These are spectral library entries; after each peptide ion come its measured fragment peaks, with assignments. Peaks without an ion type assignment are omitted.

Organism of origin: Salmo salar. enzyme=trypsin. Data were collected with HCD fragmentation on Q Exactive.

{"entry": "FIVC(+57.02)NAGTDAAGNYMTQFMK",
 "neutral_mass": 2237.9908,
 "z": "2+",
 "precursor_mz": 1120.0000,
 "mzs": [120.081,129.102,130.086,133.043,136.075,147.113,158.093,186.087,230.112,232.112,233.164,260.107,261.159,275.081,278.152,346.116,360.227,374.149,377.180,425.222,445.185,553.278,654.327,705.331,785.369,948.421,1062.474,1190.525,1261.549,1477.625,1534.648,1535.655],
 "intensities": [609,189,92,173,90,255,58,96,64,59,788,273,999,284,210,245,213,133,88,179,190,85,351,89,132,120,68,212,100,63,84,105],
 "assignment": ["imm. F","y1-H2O","y1-NH3","imm. C(cam)","imm. Y","y1","NA-CO internal","NA internal","TQ internal","VC(+57.02)-CO internal","a2","VC(+57.02) internal","b2","C(+57.02)N internal","y2","C(+57.02)NA internal","b3","VC(+57.02)N internal","TQF internal","y3","VC(+57.02)NA internal","y4","y5","b6","y6","y7","y8","y10","y11","y13","y14","y14 isotope"]}
Estimated confidence: 99%

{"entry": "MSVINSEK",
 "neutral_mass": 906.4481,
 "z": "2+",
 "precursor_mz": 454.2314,
 "mzs": [104.053,129.102,130.087,147.113,159.113,185.166,187.108,191.085,201.069,202.082,213.159,219.080,228.134,258.145,276.156,300.138,300.189,363.189,460.204,477.230,573.287,590.314,689.382,776.413],
 "intensities": [999,174,62,199,153,119,137,509,140,60,67,322,166,138,106,63,60,299,124,401,65,543,244,565],
 "assignment": ["imm. M","y1-H2O","y1-NH3","y1","SV-CO internal","VI-CO internal","SV internal","a2","b2-H2O","NS internal","VI internal","b2","IN internal","y2-H2O","y2","b3-H2O","SVI internal","y3","y4-NH3","y4","y5-NH3","y5","y6","y7"]}
Estimated confidence: 99%